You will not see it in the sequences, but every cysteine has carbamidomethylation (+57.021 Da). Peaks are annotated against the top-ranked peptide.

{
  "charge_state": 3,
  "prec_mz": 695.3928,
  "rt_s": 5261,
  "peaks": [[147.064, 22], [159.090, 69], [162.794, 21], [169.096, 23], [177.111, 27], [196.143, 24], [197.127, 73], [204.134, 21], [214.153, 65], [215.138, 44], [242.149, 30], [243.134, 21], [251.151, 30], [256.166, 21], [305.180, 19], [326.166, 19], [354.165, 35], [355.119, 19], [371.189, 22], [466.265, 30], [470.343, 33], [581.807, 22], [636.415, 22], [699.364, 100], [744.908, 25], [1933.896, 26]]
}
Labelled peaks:
m/z 204.134: y2 +GK
m/z 305.180: y3 +T
m/z 699.364: y7
m/z 242.149: b2 +QI
m/z 371.189: b3 +E
m/z 354.165: b3-NH3
m/z 466.265: b4-H2O
m/z 214.153: a2
Candidates, best first: {"QIELIPSLLHLQPPEATGK": "90%"}
Mods: none
Chemical formula: C95H158N24O28
Calculated monoisotopic mass: 2083.1677 Da
Precursor error: -5.4 ppm
Explained intensity: 37%
Bonds covered: 5 of 18
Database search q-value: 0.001
Source protein: Putative Radical SAM protein (NITMOv2_0038, A0A0K2G7C2)
Residues: 425-443
Taxon: Nitrospira moscoviensis
Residues the ladder does not order: Q1-I2, L4-Q12, P13-A16, G18-K19

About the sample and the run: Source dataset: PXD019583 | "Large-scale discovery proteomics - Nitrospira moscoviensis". Sampled organism(s): Nitrospira moscoviensis. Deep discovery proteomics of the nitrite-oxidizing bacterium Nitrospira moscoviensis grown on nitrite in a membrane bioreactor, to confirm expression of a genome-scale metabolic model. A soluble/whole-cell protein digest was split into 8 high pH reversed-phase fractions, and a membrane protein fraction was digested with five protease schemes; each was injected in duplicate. Sample conditions: run type: fraction series; strain: M-1; genome: NZ_CP011801.1; material: cells; medium: NOB mineral salts medium with nitrite; setting: membrane bioreactor, steady state; extract: soluble protein fraction, high pH reversed-phase fractionated; fraction: high pH fraction 7. The proteins had been digested by trypsin. Spectra were acquired on Q Exactive.